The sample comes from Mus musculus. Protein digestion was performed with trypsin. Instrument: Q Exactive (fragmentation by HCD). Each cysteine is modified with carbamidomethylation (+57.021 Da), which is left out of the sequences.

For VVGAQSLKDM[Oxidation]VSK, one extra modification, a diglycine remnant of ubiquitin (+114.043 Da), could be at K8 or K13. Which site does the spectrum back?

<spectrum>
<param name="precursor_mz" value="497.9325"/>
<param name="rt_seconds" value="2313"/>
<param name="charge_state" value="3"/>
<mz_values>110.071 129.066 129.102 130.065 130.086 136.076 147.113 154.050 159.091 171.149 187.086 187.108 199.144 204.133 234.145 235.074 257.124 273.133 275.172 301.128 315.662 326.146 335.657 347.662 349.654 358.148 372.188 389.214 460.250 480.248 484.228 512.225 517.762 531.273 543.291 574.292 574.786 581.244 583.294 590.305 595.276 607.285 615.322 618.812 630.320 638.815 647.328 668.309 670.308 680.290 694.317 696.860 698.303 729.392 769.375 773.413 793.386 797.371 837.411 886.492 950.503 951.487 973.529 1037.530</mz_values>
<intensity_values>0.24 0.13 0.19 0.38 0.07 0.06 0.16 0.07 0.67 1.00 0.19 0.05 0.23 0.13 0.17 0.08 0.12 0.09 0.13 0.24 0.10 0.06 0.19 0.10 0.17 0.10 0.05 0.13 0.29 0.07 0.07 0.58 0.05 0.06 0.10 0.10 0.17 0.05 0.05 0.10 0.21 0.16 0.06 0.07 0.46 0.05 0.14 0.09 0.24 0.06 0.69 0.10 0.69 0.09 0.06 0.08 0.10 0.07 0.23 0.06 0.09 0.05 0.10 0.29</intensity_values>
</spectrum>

Ion evidence (y1 at 147.113, y2 at 234.145 and y5 at 595.276) fits K8, not K13. The modification resides on K8; written in full, VVGAQSLK[GG]DM[Oxidation]VSK.

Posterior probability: 0.99
What each peak is: 129.102 y1-H2O, 130.086 y1-NH3, 147.113 y1, 171.149 a2, 199.144 b2, 234.145 y2, 257.124 int GAQ, 480.248 y4, 531.273 y5-CH4SO, 574.292 y9-H2O 2+, 574.786 y9-NH3 2+, 583.294 y9 2+, 595.276 y5, 618.812 y10 2+, 638.815 y11-NH3 2+, 647.328 y11 2+, 696.860 y12 2+, 773.413 y6-CH4SO, 837.411 y6, 950.503 y7, 973.529 y8-CH4SO, 1037.530 y8
Probable second peptide in the scan: HYGPGWVSM[Oxidation]ANAGK/3 at m/z 497.57, with 204.133 y2, 275.172 y3, 301.128 b2, 358.148 b3, 389.214 y4, 460.250 y5, 512.225 b5, 607.285 y6, 694.317 y7, 698.303 b6, 793.386 y8, 797.371 b7